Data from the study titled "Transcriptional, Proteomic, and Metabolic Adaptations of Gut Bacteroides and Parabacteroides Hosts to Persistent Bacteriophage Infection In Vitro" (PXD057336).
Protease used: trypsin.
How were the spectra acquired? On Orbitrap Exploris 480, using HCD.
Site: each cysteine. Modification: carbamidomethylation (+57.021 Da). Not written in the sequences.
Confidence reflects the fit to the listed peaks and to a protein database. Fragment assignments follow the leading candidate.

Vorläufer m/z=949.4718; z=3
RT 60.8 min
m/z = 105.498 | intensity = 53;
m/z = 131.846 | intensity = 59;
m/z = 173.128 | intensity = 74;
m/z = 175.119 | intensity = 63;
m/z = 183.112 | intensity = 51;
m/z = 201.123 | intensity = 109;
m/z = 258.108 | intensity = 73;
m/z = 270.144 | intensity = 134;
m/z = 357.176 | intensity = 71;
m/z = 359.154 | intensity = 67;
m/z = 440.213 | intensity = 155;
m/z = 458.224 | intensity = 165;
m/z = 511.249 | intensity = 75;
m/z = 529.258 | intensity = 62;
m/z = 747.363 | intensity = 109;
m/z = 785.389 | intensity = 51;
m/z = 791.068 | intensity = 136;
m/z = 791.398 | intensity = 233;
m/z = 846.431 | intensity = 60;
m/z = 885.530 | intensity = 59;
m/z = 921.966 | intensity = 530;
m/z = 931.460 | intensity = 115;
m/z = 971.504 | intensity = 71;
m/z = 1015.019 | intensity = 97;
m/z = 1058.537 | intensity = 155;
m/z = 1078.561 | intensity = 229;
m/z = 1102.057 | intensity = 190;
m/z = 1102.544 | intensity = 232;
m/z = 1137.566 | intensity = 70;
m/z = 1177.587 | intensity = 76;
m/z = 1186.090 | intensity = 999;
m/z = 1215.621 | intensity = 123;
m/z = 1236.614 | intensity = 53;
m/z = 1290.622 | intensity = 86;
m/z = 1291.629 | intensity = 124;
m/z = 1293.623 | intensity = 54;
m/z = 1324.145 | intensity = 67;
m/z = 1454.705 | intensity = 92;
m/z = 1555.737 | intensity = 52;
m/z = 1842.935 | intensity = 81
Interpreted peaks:
mz,ion
175.119,y1 +R
1078.561,y9
1215.621,y10 +H
1842.935,y17
921.966,y17^2
971.504,y18^2 +V
1015.019,y19^2 +S
1058.537,y20^2 +S
1102.057,y21^2 +S
1137.566,y22^2 +A
1186.090,y23^2 +P
1236.614,y24^2 +T
201.123,b2 +VT
785.389,y14-H2O^2
1177.587,y23-NH3^2
183.112,b2-H2O
270.144,b3-H2O
357.176,b4-H2O
458.224,b5-H2O
173.128,a2
529.258,internal PASSSV
Candidate sequences: {"VTSSTPASSSVPASAMAVHPGQLIEHER": "90%"}
Modifications: none; Chemical formula: C120H196N36O42S; Mass error: -3.3 ppm; Explained intensity: 65%; Cleavages seen: 12 of 27; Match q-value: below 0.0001; Precursor neutral mass: 2845.394 Da
Likely also present: AASLTYSTQQVGGDELTR [z=2] - y7 747.363, y8 846.431, y10 1102.544, y12 1290.622